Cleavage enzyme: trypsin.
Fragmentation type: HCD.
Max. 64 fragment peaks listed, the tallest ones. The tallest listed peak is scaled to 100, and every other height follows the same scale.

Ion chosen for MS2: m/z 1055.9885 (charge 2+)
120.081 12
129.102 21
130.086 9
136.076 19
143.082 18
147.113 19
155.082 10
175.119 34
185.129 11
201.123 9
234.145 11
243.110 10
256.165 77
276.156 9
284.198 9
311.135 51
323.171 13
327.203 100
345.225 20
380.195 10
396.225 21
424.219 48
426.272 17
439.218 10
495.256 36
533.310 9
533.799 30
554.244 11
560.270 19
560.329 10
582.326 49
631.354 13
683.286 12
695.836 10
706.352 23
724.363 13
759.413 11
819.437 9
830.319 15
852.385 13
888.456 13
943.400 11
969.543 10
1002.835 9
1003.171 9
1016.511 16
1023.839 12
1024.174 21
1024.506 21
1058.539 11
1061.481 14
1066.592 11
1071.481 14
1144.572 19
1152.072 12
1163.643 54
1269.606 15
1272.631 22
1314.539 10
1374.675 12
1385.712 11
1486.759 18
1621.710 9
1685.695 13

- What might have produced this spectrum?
  [Carbamyl]-VLAVNQENEQLM[Oxidation]EDYEK
How sure: 0.90
Other candidates: none in contention

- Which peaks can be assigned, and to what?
  y1-H2O 129.10
y1-NH3 130.09
Y immonium 136.08
b1 143.08
y1 147.11
b2 256.17
y2 276.16
internal LAV 284.20
b3 327.20
b4 426.27
y3 439.22
y4 554.24
y5 683.29
y6 830.32
y7 943.40
y8 1071.48
y10 1314.54
y13 1685.70

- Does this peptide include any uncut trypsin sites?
  No missed cleavages.